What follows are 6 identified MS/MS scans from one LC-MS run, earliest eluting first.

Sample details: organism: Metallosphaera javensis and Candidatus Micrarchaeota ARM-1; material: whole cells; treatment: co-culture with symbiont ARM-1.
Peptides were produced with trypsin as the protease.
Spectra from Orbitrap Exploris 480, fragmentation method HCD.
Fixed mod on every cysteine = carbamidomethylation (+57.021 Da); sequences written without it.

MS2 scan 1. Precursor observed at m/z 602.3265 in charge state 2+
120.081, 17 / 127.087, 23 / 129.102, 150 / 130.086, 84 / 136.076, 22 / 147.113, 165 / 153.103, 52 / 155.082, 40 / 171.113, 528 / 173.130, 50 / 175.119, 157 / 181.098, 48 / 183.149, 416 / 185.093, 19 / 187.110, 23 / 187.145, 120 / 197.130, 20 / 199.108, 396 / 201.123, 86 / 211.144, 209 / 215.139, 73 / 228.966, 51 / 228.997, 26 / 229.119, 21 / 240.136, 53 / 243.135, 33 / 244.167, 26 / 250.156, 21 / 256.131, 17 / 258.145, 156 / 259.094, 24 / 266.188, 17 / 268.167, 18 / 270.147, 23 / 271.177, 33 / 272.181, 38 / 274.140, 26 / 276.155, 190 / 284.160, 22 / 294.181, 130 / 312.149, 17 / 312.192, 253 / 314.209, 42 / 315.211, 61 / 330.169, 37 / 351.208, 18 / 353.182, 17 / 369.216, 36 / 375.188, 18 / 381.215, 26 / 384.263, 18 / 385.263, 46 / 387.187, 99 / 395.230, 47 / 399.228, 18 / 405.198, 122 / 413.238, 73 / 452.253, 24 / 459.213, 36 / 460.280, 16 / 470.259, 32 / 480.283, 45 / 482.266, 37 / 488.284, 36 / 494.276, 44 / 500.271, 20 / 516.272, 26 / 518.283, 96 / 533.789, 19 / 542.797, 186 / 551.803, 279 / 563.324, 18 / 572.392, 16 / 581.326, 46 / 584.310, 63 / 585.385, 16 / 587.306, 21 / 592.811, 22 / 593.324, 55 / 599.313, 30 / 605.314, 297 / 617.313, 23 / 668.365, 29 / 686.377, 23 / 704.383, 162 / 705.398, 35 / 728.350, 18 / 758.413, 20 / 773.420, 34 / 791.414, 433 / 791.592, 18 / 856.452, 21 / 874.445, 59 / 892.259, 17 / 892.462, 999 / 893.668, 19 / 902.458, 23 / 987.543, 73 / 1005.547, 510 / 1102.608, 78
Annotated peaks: 147.113 [y1 +K] | 276.155 [y2 +E] | 405.198 [y3 +E] | 518.283 [y4 +L] | 605.314 [y5 +S] | 892.462 [y8 +SSI] | 1005.547 [y9 +L] | 1102.608 [y10 +P] | 551.803 [y10++] | 199.108 [b2 +TP] | 312.192 [b3 +L] | 399.228 [b4 +S] | 686.377 [b7 +SIS] | 129.102 [y1-H2O] | 130.086 [y1-NH3] | 258.145 [y2-H2O] | 387.187 [y3-H2O] | 500.271 [y4-H2O] | 587.306 [y5-H2O] | 874.445 [y8-H2O] | 987.543 [y9-H2O] | 494.276 [y9-H2O++] | 542.797 [y10-H2O++] | 181.098 [b2-H2O] | 294.181 [b3-H2O] | 381.215 [b4-H2O] | 581.326 [b6-H2O] | 668.365 [b7-H2O] | 171.113 [a2] | 593.324 [precursor-H2O++] | 173.130 [int. LS-CO] | 183.149 [int. PL-CO] | 201.123 [int. LS] | 211.144 [int. PL] | 215.139 [int. LE-CO] | 243.135 [int. LE] | 259.094 [int. EE] | 314.209 [int. ISL] | 375.188 [int. SSIS]
ID: TPLSSISLEEK
Est. probability: 99%
Lower-ranked matches: -
Molecular formula: C52H90N12O20; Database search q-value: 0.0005

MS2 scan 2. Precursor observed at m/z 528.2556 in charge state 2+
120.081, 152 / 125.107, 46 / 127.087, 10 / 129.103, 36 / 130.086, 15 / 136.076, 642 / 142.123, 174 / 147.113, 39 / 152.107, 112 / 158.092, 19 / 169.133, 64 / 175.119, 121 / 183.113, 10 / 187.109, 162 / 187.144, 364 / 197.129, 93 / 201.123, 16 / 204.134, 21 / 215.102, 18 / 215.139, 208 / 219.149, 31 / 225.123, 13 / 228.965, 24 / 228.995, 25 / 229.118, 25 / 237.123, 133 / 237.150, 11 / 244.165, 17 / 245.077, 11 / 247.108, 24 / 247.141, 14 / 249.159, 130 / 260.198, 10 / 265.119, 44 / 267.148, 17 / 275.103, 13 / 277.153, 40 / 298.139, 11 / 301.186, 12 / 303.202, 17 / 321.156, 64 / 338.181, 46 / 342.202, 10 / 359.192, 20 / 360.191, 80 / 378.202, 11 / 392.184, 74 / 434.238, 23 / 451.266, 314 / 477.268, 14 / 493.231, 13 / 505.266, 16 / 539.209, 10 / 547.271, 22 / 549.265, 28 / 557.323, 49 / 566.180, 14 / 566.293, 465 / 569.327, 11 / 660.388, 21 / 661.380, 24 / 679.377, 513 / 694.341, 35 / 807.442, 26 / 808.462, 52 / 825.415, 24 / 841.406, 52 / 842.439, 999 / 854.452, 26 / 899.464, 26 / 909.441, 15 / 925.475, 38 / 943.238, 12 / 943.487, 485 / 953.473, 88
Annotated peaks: 147.113 [y1 +K] | 204.134 [y2 +G] | 303.202 [y3 +V] | 547.271 [y5 +DE] | 694.341 [y6 +F] | 841.406 [y7 +F] | 215.102 [b2 +DV] | 129.103 [y1-H2O] | 130.086 [y1-NH3] | 187.109 [a2] | 120.081 [F immonium]
ID: DVFFDEVGK
Est. probability: 90%
Lower-ranked matches: -
Molecular formula: C49H70N10O16; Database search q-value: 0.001
Likely interfering peptide: LTYLDLYR, 2+, precursor 528.79. Ions: 175.119 [y1] | 215.139 [b2] | 338.181 [y2] | 378.202 [b3] | 451.266 [y3] | 566.293 [y4] | 679.377 [y5] | 842.439 [y6] | 943.487 [y7]

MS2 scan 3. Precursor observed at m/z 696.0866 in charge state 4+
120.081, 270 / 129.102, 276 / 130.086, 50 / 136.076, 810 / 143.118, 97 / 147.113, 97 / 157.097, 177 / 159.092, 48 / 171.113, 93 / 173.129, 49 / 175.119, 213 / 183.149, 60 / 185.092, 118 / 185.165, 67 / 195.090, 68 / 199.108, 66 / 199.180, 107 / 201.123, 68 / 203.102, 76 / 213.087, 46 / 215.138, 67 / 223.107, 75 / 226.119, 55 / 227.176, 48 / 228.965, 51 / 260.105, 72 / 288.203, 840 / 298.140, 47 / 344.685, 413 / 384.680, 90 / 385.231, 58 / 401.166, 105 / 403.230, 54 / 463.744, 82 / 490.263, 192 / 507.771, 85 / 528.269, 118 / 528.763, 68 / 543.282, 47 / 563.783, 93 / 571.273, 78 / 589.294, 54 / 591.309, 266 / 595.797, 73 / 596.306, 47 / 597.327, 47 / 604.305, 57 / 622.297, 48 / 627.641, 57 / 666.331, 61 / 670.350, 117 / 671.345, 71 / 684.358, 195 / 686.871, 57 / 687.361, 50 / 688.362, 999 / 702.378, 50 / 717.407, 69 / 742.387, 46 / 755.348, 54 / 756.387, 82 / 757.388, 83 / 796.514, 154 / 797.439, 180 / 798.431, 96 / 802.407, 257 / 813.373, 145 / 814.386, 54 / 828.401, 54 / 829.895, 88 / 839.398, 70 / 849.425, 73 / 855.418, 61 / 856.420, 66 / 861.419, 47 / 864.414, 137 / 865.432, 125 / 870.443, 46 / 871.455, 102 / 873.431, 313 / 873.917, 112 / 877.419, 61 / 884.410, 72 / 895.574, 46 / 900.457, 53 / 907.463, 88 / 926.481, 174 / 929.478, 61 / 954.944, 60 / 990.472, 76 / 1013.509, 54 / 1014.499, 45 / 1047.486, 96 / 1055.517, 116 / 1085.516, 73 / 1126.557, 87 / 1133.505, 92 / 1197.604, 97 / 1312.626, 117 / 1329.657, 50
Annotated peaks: 175.119 [y1 +R] | 288.203 [y2 +I] | 403.230 [y3 +D] | 490.263 [y4 +S] | 591.309 [y5 +T] | 688.362 [y6 +P] | 344.685 [y6++] | 802.407 [y7 +N] | 185.092 [b2 +SP] | 1312.626 [b12] | 756.387 [b14++ +KA] | 829.895 [b15++ +M(ox)] | 954.944 [b17++ +SY] | 990.472 [b18++ +A] | 1047.486 [b19++ +N] | 856.420 [y8-NH3] | 864.414 [b16-H2O++] | 157.097 [a2] | 171.113 [int. PT-CO] | 199.108 [int. PT] | 199.180 [int. LI-CO] | 213.087 [int. PD] | 227.176 [int. LI] | 401.166 [int. EEAA] | 136.076 [Y immonium]
ID: SPDEKLIEEAAEKAM(ox)SYANPTSDIR
Est. probability: 99%
Lower-ranked matches: -
Molecular formula: C117H189N31O45S; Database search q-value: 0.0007

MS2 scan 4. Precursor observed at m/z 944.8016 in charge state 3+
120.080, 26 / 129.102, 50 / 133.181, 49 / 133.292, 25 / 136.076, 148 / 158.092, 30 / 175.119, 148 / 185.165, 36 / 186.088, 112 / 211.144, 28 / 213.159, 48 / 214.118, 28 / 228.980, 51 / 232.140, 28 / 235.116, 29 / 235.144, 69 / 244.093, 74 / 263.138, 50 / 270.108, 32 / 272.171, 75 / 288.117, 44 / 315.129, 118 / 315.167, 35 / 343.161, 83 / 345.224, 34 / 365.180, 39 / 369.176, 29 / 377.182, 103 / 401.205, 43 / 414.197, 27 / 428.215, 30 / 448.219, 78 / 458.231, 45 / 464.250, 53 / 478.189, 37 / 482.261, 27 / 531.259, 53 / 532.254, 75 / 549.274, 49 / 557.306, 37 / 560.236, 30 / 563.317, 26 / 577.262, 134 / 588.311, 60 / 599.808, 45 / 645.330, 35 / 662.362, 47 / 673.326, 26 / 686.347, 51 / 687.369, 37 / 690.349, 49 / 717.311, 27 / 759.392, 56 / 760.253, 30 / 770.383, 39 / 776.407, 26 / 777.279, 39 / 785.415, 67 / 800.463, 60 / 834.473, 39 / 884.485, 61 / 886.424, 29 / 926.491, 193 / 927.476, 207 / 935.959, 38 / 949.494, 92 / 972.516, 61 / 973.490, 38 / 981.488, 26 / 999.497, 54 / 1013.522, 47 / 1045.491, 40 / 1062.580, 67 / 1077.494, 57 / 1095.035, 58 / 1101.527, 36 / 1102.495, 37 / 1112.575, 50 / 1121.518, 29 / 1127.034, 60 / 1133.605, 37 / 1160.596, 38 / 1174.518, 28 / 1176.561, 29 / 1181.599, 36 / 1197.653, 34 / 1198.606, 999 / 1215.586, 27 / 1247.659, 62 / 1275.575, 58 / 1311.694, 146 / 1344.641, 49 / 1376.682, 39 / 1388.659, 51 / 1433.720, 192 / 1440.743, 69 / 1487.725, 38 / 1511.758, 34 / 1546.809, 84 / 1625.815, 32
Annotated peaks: 175.119 [y1 +R] | 272.171 [y2 +P] | 458.231 [y4 +GE] | 557.306 [y5 +V] | 686.347 [y6 +E] | 785.415 [y7 +V] | 884.485 [y8 +V] | 1013.522 [y9 +E] | 1160.596 [y10 +F] | 1077.494 [y19++] | 1127.034 [y20++ +V] | 1176.561 [y21++ +V] | 214.118 [b2 +VN] | 158.092 [y1-NH3] | 1045.491 [y19-CH4SO++] | 1095.035 [y20-CH4SO++] | 464.250 [b5-NH3] | 563.317 [b6-NH3] | 690.349 [b14-H2O++] | 120.080 [F immonium]
ID: VNGPLVVAEGM(ox)KDAQM(ox)FEVVEVGEPR
Est. probability: 90%
Lower-ranked matches: -
Molecular formula: C122H198N32O41S2; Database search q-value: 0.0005
Likely interfering peptide: GDAVIGENAIDSSTTILGR, 2+, precursor 944.99. Ions: 232.140 [y2] | 244.093 [b3] | 343.161 [b4] | 345.224 [y3] | 834.473 [y8] | 949.494 [y9] | 1062.580 [y10] | 1247.659 [y12] | 1433.720 [y14] | 1546.809 [y15]

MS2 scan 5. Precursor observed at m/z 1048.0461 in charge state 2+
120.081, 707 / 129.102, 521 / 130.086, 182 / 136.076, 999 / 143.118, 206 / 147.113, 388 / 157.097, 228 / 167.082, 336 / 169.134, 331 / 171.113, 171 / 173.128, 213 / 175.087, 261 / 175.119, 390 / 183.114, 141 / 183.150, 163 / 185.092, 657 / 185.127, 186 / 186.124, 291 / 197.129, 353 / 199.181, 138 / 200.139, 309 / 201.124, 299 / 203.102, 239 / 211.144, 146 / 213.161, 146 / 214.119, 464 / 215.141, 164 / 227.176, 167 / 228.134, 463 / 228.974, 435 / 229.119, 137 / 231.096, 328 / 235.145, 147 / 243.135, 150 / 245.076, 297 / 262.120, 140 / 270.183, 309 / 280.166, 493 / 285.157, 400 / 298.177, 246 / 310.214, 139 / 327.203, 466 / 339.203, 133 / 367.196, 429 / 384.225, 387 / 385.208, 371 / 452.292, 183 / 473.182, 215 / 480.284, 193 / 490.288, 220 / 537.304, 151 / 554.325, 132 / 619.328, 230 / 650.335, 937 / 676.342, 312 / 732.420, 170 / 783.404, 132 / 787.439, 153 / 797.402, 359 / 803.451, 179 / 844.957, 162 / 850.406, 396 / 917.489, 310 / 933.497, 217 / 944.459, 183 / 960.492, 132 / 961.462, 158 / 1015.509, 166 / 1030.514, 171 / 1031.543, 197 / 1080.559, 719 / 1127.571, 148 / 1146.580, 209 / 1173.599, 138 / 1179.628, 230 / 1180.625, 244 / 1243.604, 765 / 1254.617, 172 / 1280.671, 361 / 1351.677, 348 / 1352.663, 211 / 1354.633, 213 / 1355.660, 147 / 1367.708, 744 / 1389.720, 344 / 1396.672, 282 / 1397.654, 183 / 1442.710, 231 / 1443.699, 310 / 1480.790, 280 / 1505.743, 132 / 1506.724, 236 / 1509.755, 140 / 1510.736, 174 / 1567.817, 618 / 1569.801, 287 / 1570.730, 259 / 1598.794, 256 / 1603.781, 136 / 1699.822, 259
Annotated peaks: 147.113 [y1 +K] | 490.288 [y4 +TLE] | 619.328 [y5 +E] | 732.420 [y6 +L] | 803.451 [y7 +A] | 917.489 [y8 +N] | 1080.559 [y9 +Y] | 1179.628 [y10 +V] | 1280.671 [y11 +T] | 1367.708 [y12 +S] | 1480.790 [y13 +L] | 1567.817 [y14 +S] | 231.096 [b2 +TE] | 129.102 [y1-H2O] | 130.086 [y1-NH3] | 797.402 [b8-H2O] | 203.102 [a2] | 280.166 [int. PSI-H2O] | 298.177 [int. PSI] | 385.208 [int. PSIS] | 136.076 [Y immonium] | 1180.625 [y10 13C]
ID: TEPSISLSTVYNALETLEK
Est. probability: 99%
Lower-ranked matches: -
Molecular formula: C92H151N21O34; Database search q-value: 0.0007

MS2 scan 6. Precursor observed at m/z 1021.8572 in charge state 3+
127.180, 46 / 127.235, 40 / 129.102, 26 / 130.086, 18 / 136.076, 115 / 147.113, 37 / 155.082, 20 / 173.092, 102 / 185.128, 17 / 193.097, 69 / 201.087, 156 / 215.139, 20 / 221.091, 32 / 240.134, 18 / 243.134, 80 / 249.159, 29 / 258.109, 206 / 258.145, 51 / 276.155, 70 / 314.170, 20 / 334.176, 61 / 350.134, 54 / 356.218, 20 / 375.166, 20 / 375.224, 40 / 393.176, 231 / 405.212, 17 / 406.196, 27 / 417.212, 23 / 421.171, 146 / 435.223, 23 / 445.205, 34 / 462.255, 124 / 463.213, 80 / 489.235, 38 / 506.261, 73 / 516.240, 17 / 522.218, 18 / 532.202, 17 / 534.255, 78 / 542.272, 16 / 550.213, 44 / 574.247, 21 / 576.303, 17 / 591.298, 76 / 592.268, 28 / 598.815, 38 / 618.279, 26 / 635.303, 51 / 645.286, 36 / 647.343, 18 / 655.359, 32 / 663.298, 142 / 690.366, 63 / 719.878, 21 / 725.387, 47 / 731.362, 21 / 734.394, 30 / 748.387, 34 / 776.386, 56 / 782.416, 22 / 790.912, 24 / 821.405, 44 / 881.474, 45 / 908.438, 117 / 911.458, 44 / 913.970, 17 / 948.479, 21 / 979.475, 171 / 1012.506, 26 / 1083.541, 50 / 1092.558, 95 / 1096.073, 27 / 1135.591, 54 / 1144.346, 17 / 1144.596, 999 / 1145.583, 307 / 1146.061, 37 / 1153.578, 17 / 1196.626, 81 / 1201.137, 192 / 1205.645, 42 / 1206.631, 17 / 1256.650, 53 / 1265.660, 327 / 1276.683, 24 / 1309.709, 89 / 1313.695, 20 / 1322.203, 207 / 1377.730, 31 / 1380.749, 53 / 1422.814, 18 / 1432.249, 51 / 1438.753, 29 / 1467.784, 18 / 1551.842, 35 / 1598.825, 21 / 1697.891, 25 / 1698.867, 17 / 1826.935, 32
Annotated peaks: 147.113 [y1 +K] | 276.155 [y2 +E] | 375.224 [y3 +V] | 462.255 [y4 +S] | 591.298 [y5 +E] | 690.366 [y6 +V] | 821.405 [y7 +M] | 908.438 [y8 +S] | 979.475 [y9 +A] | 1092.558 [y10 +I] | 1205.645 [y11 +L] | 1276.683 [y12 +A] | 1377.730 [y13 +T] | 881.474 [y16++ +RVE] | 1096.073 [y20++] | 1144.596 [y21++ +P] | 1201.137 [y22++ +I] | 1265.660 [y23++ +E] | 1322.203 [y24++ +I] | 1432.249 [y26++ +GY] | 201.087 [b2 +AE] | 258.109 [b3 +G] | 421.171 [b4 +Y] | 534.255 [b5 +I] | 663.298 [b6 +E] | 776.386 [b7 +I] | 129.102 [y1-H2O] | 130.086 [y1-NH3] | 258.145 [y2-H2O] | 1135.591 [y21-H2O++] | 1256.650 [y23-H2O++] | 1313.695 [y24-NH3++] | 516.240 [b5-H2O] | 645.286 [b6-H2O] | 173.092 [a2] | 393.176 [a4] | 506.261 [a5] | 635.303 [a6] | 748.387 [a7] | 185.128 [int. AL] | 193.097 [int. GY-CO] | 215.139 [int. IE-CO] | 221.091 [int. GY] | 243.134 [int. IE] | 334.176 [int. GYI] | 350.134 [int. EGY] | 356.218 [int. IEI] | 406.196 [int. YIE] | 136.076 [Y immonium]
ID: AEGYIEIPSNLDRVETALIASMVESVEK
Est. probability: 99%
Lower-ranked matches: -
Molecular formula: C133H219N33O47S; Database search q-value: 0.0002